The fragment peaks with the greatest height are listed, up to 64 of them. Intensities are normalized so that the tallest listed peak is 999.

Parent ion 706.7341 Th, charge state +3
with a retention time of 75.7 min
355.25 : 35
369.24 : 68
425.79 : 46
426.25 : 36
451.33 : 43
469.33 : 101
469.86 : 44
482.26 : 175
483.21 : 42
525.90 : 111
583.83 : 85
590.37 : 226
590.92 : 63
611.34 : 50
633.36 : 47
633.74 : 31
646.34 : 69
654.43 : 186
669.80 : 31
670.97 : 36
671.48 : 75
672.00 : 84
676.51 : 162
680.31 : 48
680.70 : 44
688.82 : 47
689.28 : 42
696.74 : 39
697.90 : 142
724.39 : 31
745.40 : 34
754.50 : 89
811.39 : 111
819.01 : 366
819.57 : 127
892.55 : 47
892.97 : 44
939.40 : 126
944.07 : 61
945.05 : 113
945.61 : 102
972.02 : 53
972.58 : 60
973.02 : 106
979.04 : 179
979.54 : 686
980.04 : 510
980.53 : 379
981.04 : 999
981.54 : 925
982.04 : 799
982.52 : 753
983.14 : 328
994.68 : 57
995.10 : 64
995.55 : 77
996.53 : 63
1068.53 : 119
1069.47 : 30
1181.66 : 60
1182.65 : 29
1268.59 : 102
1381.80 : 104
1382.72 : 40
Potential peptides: {"[+304.2071]-K[+304.2071]LSLEQSLEFC[+57.0215]R": "near certain, 99%"}
Precursor error: +0.2 ppm
Residues whose order the peaks leave open: none
Peak identities: 369.24 -> b1++, 425.79 -> b2++, 469.33 -> b3++, 482.26 -> y3, 483.21 -> y3 iso1, 525.90 -> b4++ or y8-H2O++, 590.37 -> b5++, 611.34 -> y4, 654.43 -> b6++, 697.90 -> b7++, 724.39 -> y5, 754.50 -> b8++, 811.39 -> y6, 819.01 -> b9++, 892.55 -> b10++, 939.40 -> y7, 973.02 -> b11++, 1068.53 -> y8, 1069.47 -> y8 iso1, 1181.66 -> y9, 1182.65 -> y9 iso1, 1268.59 -> y10, 1381.80 -> y11, 1382.72 -> y11 iso1

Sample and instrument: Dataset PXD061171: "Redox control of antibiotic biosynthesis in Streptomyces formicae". Material from Streptomyces formicae was analysed. Sample details: material: whole-cell biomass; medium: SFM agar; time: 5 days growth. The proteins had been digested by trypsin. For these measurements the instrument was Orbitrap Eclipse and fragmentation was done by CID. Fragments were measured at unit resolution, so match them within 0.5 m/z.